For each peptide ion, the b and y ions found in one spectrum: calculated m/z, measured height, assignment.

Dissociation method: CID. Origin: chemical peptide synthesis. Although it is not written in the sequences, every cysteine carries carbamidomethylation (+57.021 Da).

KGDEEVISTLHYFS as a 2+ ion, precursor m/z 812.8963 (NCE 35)
253.118 1 [y2+]
301.151 5 [b3+]
386.198 1 [b7++]
416.182 2 [y3+]
430.193 3 [b4+]
480.238 1 [b9++]
484.248 1 [y8++]
553.241 12 [y4+]
559.236 3 [b5+]
598.303 1 [y10++]
605.309 78 [b11++]
658.304 9 [b6+]
666.325 8 [y5+]
686.841 100 [b12++]
720.338 1 [y12++]
760.375 83 [b13++]
767.372 7 [y6+]
771.388 17 [b7+]
854.404 11 [y7+]
858.420 3 [b8+]
959.468 6 [b9+]
967.488 7 [y8+]
1066.557 3 [y9+]
1072.552 26 [b10+]
1195.599 2 [y10+]
1209.611 12 [b11+]
1324.642 2 [y11+]
1372.674 1 [b12+]
1439.669 1 [y12+]
1496.690 2 [y13+]

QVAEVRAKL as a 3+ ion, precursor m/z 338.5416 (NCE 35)
132.102 1 [y1+]
166.121 1 [y3++]
228.134 1 [b2+]
244.171 3 [y4++]
260.197 1 [y2+]
293.705 100 [y5++]
299.171 1 [b3+]
331.234 1 [y3+]
358.227 22 [y6++]
377.714 1 [b7++]
393.745 54 [y7++]
428.214 4 [b4+]
441.761 9 [b8++]
487.335 1 [y4+]
527.282 1 [b5+]
586.404 1 [y5+]
715.446 1 [y6+]
786.483 1 [y7+]

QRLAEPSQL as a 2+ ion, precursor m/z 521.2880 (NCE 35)
235.148 1 [b4++]
260.160 6 [y2+]
285.167 3 [b2+]
299.669 1 [b5++]
347.193 2 [y3+]
348.195 2 [b6++]
391.711 4 [b7++]
398.251 3 [b3+]
444.245 89 [y4+]
455.741 84 [b8++]
469.288 16 [b4+]
573.288 9 [y5+]
598.331 100 [b5+]
644.325 1 [y6+]
695.383 2 [b6+]
757.409 3 [y7+]
782.416 11 [b7+]
910.474 4 [b8+]
913.510 1 [y8+]